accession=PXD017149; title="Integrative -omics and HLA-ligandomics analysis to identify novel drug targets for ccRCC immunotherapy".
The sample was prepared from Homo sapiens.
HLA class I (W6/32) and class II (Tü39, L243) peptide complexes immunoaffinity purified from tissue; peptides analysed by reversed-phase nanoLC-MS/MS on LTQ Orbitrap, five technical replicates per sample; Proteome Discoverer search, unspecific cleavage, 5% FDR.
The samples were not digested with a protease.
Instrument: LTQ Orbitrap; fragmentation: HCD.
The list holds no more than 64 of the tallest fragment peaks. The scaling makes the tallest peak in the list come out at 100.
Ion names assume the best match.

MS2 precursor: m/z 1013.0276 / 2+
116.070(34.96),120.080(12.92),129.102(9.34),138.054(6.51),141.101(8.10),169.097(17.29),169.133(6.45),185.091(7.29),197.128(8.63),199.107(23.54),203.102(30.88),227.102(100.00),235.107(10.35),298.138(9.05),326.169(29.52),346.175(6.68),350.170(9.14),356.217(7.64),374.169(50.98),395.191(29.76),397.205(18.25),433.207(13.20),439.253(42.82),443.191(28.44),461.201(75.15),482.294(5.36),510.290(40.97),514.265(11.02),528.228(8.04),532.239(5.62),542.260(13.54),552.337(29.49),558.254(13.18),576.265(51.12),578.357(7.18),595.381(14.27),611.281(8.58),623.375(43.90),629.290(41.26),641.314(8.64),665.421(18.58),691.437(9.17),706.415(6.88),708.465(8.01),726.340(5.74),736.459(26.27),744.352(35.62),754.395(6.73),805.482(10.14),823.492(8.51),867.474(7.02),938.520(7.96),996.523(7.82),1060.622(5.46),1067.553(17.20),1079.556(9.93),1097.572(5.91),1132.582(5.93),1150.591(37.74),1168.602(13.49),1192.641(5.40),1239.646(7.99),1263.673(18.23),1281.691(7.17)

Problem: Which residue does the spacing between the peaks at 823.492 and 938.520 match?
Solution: The gap is 115.028, which matches aspartate (D), residue mass 115.027.

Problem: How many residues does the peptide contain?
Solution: It contains 19 residues.

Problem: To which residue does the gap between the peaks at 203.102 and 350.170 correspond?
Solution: The gap amounts to 147.068; the matching residue is phenylalanine (F) at residue mass 147.068.

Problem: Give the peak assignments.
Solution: [(116.070, "y1+"), (203.102, "y2+"), (350.170, "y3+"), (576.265, "y5+"), (744.352, "y7+"), (169.097, "b2+"), (397.205, "b4+"), (510.290, "b5+"), (623.375, "b6+"), (736.459, "b7+"), (823.492, "b8+"), (938.520, "b9+"), (1067.553, "b10+"), (1168.602, "b11+"), (1281.691, "b12+"), (185.091, "y2-H2O+"), (461.201, "y4-H2O+"), (558.254, "y5-H2O+"), (629.290, "y6-H2O+"), (726.340, "y7-H2O+"), (805.482, "b8-H2O+"), (1150.591, "b11-H2O+"), (1263.673, "b12-H2O+"), (141.101, "a2+"), (482.294, "a5+"), (595.381, "a6+"), (708.465, "a7+"), (169.133, "int PV-CO"), (197.128, "int PV"), (199.107, "int PE-CO"), (227.102, "int PE"), (235.107, "int FS"), (298.138, "int APE"), (326.169, "int PVE"), (356.217, "int ELI"), (374.169, "int PEF"), (395.191, "int PAPE"), (439.253, "int PVEL"), (542.260, "int PAPEF"), (552.337, "int PVELI"), (665.421, "int PVELIL"), (120.080, "imm. F")]

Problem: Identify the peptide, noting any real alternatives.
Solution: APVELILSDETLPAPEFSP
Conf.: almost certain, 99%
Other contenders: none close